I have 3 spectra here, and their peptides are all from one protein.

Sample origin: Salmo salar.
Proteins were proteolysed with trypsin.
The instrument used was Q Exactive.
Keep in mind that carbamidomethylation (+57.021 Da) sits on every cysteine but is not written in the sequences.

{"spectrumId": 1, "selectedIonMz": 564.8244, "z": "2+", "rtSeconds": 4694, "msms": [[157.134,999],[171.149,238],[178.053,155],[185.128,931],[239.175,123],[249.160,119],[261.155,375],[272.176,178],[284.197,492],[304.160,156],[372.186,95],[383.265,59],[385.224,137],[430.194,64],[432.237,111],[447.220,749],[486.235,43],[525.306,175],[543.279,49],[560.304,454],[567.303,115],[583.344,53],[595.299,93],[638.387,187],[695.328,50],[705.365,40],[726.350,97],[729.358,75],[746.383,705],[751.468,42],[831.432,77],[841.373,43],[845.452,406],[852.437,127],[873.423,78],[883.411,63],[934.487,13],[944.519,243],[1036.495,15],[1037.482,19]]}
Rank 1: AIVVWIGENK
ID confidence: confident, 99%
Marked peaks: 157.13 = a2, 185.13 = b2, 447.22 = y4, 746.38 = y6, 284.20 = b3, 560.30 = y5, 845.45 = y7, 261.16 = y2, 944.52 = y8, 385.22 = internal-VVW, 372.19 = y3-18, 729.36 = y6-17, 430.19 = y4-17, 383.27 = b4, 543.28 = y5-17, 486.24 = internal-WIGE

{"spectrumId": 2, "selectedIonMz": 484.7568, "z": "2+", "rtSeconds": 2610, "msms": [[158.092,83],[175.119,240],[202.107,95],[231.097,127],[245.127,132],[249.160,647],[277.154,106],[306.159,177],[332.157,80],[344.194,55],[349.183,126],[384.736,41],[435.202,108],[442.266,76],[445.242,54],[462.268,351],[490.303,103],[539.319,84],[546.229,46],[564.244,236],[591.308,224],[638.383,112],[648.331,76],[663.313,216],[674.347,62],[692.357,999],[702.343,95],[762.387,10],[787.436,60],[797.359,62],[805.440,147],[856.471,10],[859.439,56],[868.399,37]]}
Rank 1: YLTELSSR
ID confidence: confident, 99%
Marked peaks: 692.36 = y6, 249.16 = a2, 462.27 = y4, 175.12 = y1, 591.31 = y5, 805.44 = y7, 245.13 = y2-17, 231.10 = internal-TE, 349.18 = y3, 277.15 = b2, 158.09 = y1-17, 332.16 = y3-17, 674.35 = y6-18, 787.44 = y7-18, 445.24 = y4-17

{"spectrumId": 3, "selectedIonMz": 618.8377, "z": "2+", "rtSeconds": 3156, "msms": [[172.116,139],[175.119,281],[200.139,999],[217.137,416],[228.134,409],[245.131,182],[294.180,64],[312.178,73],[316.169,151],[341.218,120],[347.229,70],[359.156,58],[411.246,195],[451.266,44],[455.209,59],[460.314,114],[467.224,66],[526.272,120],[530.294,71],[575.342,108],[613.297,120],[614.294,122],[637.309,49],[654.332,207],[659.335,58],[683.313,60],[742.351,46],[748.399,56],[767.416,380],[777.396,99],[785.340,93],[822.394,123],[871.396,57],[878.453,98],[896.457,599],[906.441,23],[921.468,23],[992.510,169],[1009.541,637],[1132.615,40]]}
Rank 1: NIIELQDVHR
ID confidence: confident, 99%
Marked peaks: 200.14 = a2, 1009.54 = y8, 896.46 = y7, 228.13 = b2, 767.42 = y6, 175.12 = y1, 654.33 = y5, 411.25 = y3, 992.51 = y8-17, 526.27 = y4, 341.22 = b3, 878.45 = y7-18, 312.18 = y2, 637.31 = y5-17

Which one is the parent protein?
Alpha-2-macroglobulin (LOC106580921, A0A1S3NRT6).

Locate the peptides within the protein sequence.
NIIELQDVHR (161-170), AIVVWIGENK (202-211), YLTELSSR (1410-1417).

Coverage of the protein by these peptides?
They cover 2% of the protein, 28 of its 1461 residues.